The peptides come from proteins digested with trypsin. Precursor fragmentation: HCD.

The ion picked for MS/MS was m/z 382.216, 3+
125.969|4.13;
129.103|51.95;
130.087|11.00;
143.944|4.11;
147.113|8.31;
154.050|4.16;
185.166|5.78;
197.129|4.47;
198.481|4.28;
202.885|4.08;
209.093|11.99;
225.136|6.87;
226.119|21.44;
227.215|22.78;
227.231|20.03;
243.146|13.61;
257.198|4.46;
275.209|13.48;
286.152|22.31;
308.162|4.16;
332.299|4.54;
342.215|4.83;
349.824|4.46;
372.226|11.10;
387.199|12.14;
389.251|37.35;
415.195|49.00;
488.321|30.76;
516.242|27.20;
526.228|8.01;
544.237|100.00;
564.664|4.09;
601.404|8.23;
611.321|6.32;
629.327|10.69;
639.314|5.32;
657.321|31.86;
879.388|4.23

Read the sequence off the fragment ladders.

Converting the precursor at m/z 382.216 (3+) to neutral mass gives 1143.626 Da.

y ladder, read from the C-terminal end, beginning with water plus a proton (19.018):
y1 147.113: +128.095 = K
y2 275.209: +128.096 = K
y3 389.251: +114.042 = N
y4 488.321: +99.070 = V
y5 601.404: +113.083 = L/I
From: last y ion; to: whole peptide (MH+); difference: 543.23 = an unresolved gap

We read the b series from the N-terminus, starting from a proton (1.007):
b2 286.152: +285.145 = a gap, perhaps E + R, or V + W
b3 415.195: +129.043 = E
b4 544.237: +129.042 = E
b5 657.321: +113.084 = L/I

Combined: <285.145>EELVNKK. These steps give only the mass of each gap. L stands for leucine or isoleucine, which have the same mass.

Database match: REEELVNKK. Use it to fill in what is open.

285.145 = RE (calculated 285.144)
Peptide mass: 1143.625 Da (calculated).

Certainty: 0.99
Fragment matches: 129.103 (y1-H2O), 130.087 (y1-NH3), 147.113 (y1), 243.146 (int NK), 257.198 (y2-H2O), 275.209 (y2), 286.152 (b2), 342.215 (int VNK), 372.226 (y3-NH3), 387.199 (a3), 389.251 (y3), 415.195 (b3), 488.321 (y4), 516.242 (a4), 526.228 (b4-H2O), 544.237 (b4), 601.404 (y5), 629.327 (a5), 639.314 (b5-H2O), 657.321 (b5)